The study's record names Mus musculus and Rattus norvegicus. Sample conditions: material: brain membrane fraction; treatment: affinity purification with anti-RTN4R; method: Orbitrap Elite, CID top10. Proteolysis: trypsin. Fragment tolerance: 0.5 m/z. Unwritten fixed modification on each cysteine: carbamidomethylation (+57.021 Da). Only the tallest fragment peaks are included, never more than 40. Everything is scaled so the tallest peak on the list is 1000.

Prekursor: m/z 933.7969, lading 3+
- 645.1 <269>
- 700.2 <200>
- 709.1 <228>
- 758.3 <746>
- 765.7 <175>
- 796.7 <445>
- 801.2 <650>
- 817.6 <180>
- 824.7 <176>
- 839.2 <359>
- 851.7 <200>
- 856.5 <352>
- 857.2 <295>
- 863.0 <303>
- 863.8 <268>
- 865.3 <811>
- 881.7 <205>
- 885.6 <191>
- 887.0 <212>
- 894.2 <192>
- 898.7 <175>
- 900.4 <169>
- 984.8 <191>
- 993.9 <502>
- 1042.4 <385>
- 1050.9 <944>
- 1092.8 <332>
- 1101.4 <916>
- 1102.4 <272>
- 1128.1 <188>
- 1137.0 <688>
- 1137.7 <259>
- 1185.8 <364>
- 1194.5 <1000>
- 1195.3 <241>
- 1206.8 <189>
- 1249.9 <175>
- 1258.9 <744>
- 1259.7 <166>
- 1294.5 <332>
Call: [Formyl]-LAAEDATNEKQALQGEREGLEETLR, 0.80
Assigned peaks:
mz,ion
817.6,y(7)
645.1,y(11) 2+
709.1,y(12) 2+
765.7,y(13) 2+
801.2,y(14) 2+
865.3,y(15) 2+
993.9,y(17) 2+
1050.9,y(18) 2+
1101.4,y(19) 2+
1137.0,y(20) 2+
758.3,y(20) 3+
1194.5,y(21) 2+
796.7,y(21) 3+
1258.9,y(22) 2+
1294.5,y(23) 2+
887.0,y(24) 3+
984.8,y(17)-H2O 2+